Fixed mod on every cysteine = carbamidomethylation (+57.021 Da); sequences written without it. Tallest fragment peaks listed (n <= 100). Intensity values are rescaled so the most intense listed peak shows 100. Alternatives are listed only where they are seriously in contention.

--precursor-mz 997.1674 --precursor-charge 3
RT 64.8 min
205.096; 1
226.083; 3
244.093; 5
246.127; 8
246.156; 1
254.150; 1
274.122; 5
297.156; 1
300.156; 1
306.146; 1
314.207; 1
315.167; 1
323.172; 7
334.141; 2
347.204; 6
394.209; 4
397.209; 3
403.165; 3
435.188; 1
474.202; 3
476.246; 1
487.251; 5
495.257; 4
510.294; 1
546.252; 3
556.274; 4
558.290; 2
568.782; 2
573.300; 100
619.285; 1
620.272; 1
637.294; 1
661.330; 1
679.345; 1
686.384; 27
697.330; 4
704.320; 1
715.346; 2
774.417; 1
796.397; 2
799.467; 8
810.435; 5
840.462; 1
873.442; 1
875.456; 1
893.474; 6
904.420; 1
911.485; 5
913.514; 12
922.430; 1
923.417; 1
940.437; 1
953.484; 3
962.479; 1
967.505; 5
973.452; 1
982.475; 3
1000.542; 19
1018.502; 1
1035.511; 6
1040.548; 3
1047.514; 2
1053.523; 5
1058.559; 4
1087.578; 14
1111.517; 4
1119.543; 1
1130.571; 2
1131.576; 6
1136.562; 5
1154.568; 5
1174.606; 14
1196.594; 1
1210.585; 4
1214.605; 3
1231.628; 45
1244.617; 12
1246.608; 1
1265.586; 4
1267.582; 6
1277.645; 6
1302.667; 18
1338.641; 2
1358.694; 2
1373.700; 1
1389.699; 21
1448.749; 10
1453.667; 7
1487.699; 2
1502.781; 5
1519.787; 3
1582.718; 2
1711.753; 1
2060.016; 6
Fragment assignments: {"246.16": "y2 +AR", "347.20": "y3 +T", "476.25": "y4 +E", "573.30": "y5 +P", "686.38": "y6 +I", "799.47": "y7 +I", "913.51": "y8 +N", "1000.54": "y9 +S", "1087.58": "y10 +S", "1174.61": "y11 +S", "1231.63": "y12 +G", "1302.67": "y13 +A", "1389.70": "y14 +S", "1502.78": "y15 +L", "1373.70": "y27^2+", "244.09": "b2 +EN", "637.29": "b6", "940.44": "b9 +TTT", "1053.52": "b10 +L", "1154.57": "b11 +T", "1487.70": "b14 +FGE", "556.27": "y5-17", "1214.61": "y12-17", "226.08": "b2-18", "619.29": "b6-18", "620.27": "b6-17", "922.43": "b9-18", "923.42": "b9-17", "1035.51": "b10-18", "1136.56": "b11-18", "205.10": "int FG", "297.16": "int PQA", "300.16": "int GEL", "306.15": "int TFG", "315.17": "int SNI", "323.17": "int PPQ", "334.14": "int FGE", "394.21": "int PPQA", "435.19": "int TFGE", "495.26": "int PPQAT"}
Best hit: ENPPQATTTLTFGELSAGSSSNIIPETAR [0.99]
Theoretical neutral mass: 2988.4676 Da
Share of listed intensity explained: 68%
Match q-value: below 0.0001
Precursor neutral mass: 2988.480 Da
Residues whose order the peaks leave open: E1-N2, P3-A6, F12-E14, A28-R29
Likely also present: ALVEEDGAVEWVSGSFGSR, 2+, precursor 997.98. Ions: y7 697.33, y8 796.40, y9 982.48, y10 1111.52, y11 1210.59, y13 1338.64, y14 1453.67, y15 1582.72, y16 1711.75

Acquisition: Recorded for this sample: organism: Treponema phagedenis; material: cell pellet. The peptides come from proteins digested with trypsin. MS used: Q Exactive.